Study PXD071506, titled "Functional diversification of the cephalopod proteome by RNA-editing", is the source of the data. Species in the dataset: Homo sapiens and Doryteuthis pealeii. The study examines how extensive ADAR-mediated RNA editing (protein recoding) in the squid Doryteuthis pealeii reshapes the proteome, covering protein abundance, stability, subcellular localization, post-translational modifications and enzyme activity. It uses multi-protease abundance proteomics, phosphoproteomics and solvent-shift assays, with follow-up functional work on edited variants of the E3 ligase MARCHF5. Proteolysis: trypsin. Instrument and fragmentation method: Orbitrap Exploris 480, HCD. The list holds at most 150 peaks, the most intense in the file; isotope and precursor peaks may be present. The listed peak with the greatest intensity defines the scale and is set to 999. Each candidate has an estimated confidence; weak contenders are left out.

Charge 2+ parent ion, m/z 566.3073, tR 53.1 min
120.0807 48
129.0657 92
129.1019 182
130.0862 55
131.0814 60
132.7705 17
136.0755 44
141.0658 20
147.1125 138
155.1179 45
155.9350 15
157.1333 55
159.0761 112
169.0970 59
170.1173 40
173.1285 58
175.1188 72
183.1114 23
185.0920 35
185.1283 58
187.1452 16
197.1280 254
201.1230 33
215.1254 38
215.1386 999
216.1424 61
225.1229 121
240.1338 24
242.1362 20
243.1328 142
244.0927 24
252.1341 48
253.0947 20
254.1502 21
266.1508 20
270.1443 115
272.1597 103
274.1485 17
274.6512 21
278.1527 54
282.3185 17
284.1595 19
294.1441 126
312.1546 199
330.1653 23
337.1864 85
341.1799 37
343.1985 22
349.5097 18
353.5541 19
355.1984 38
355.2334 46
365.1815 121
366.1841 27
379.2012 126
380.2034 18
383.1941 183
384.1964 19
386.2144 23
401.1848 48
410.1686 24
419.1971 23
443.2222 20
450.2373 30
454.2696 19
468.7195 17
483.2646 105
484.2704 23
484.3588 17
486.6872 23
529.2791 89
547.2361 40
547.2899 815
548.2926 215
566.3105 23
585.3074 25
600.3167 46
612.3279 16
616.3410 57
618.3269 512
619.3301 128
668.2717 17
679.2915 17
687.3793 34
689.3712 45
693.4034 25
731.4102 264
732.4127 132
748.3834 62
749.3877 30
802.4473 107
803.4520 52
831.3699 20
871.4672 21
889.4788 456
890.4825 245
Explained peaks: y1-H2O = 129.1019, y1-NH3 = 130.0862, int(SA-CO) = 131.0814, int(SA-H2O) = 141.0658, y1 = 147.1125, int(AL-CO) = 157.1333, int(SA) = 159.0761, int(AP) = 169.0970, int(IS-CO) = 173.1285, int(IS-H2O) = 183.1114, int(AL) = 185.1283, int(IS) = 201.1230, a2 = 215.1386, a2 13C = 216.1424, b2-H2O = 225.1229, int(APA) = 240.1338, b2 = 243.1328, int(PAT-H2O) = 252.1341, int(ISA-H2O) = 254.1502, int(PAT) = 270.1443, int(ISA) = 272.1597, y5 2+ = 274.1485, y2 = 278.1527, b3-H2O = 312.1546, b3 = 330.1653, int(APAT) = 341.1799, int(SALA) = 343.1985, y3 = 379.2012, y3 13C = 380.2034, b4-H2O = 383.1941, b4-H2O 13C = 384.1964, int(PATM) = 401.1848, y4 = 450.2373, y5-H2O = 529.2791, y5 = 547.2899, y5 13C = 548.2926, precursor 2+ = 566.3105, y6-H2O = 600.3167, y6 = 618.3269, y6 13C = 619.3301, y7 = 731.4102, y7 13C = 732.4127, y8 = 802.4473, y8 13C = 803.4520, y9-H2O = 871.4672, y9 = 889.4788, y9 13C = 890.4825
Matches:
#1 EISALAPATMK (near certain)
Modifications: none; Calculated monoisotopic mass: 1130.6005 Da; Matched intensity: 76%; Neutral mass: 1130.600 Da; Stretches of unproven order: E1-I2